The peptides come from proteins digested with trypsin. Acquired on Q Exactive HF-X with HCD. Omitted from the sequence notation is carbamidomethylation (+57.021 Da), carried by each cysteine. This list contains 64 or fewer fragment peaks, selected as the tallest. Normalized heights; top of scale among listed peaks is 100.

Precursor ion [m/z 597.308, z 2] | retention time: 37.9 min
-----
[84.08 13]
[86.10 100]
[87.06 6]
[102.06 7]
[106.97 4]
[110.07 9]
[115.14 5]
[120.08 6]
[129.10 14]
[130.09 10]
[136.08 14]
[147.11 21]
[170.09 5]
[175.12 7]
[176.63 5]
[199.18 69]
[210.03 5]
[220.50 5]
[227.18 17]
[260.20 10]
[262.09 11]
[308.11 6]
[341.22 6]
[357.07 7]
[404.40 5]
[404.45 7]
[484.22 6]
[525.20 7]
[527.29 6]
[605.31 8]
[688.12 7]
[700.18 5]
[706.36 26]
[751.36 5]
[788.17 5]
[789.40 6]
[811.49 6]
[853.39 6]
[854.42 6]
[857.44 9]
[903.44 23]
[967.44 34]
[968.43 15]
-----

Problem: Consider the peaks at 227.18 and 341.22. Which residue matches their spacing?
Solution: Measured gap 114.04 versus residue mass 114.04: a match to asparagine (N).

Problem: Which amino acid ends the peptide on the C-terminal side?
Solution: That is lysine (K).

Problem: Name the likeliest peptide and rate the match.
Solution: LLNM(+15.99)TTDEIK
ID confidence: almost certain

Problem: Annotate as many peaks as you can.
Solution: 147.11 is y1 +K, 260.20 is y2 +I, 605.31 is y5 +TDE, 706.36 is y6 +T, 853.39 is y7 +M(+15.99), 967.44 is y8 +N, 484.22 is y8++, 227.18 is b2 +LL, 341.22 is b3 +N, 129.10 is y1-H2O, 130.09 is y1-NH3, 789.40 is y7-CH4SO, 903.44 is y8-CH4SO, 199.18 is a2, 262.09 is internal-NM(+15.99), 84.08 is imm(K-NH3), 86.10 is imm(L/I), 87.06 is imm(N), 102.06 is imm(E)